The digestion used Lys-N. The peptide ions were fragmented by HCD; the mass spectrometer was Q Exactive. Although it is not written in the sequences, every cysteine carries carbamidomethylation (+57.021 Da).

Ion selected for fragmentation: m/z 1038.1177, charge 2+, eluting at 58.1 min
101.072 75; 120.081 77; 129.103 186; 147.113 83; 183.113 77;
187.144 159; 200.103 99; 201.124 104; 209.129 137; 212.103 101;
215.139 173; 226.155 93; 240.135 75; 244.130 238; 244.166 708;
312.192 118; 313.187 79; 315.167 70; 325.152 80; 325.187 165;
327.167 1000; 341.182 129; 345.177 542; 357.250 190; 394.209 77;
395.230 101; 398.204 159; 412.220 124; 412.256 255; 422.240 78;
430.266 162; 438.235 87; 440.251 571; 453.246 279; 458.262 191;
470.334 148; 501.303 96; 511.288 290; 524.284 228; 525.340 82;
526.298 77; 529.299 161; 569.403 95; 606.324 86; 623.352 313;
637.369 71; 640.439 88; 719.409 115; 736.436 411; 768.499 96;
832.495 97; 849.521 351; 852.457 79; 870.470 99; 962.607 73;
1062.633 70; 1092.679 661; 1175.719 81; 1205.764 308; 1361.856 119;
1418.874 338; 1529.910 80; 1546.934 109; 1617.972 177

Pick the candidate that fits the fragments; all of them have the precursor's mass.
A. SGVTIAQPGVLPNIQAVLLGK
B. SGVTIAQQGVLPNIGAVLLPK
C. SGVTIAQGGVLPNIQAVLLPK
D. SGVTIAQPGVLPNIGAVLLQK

Result: C, SGVTIAQGGVLPNIQAVLLPK.

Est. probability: 99%
Fragment matches: b4-H2O 327.167, y2 244.166, y10 1092.679, b5-H2O 440.251, b4 345.177, y14 1418.874, internal PNIQAV 623.352, y11 1205.764, b6-H2O 511.288, internal PNIQ 453.246, internal IQAV 412.256, b3 244.130, internal PNIQA 524.284, b5 458.262, y3 357.250, y1-H2O 129.103, y16 1617.972, internal TI 215.139, internal LPN 325.187, a5 430.266, b6 529.299, internal TI-CO 187.144, y4 470.334, y13 1361.856, y15 1546.934, internal VT 201.124, internal PN 212.103, internal AQ 200.103, b10 870.470, y7 768.499, a6 501.303, y5 569.403, y2-H2O 226.155, y6 640.439, y1 147.113, y15-NH3 1529.910, internal IAQ 313.187, b10-H2O 852.457, internal VT-H2O 183.113, imm(Q) 101.072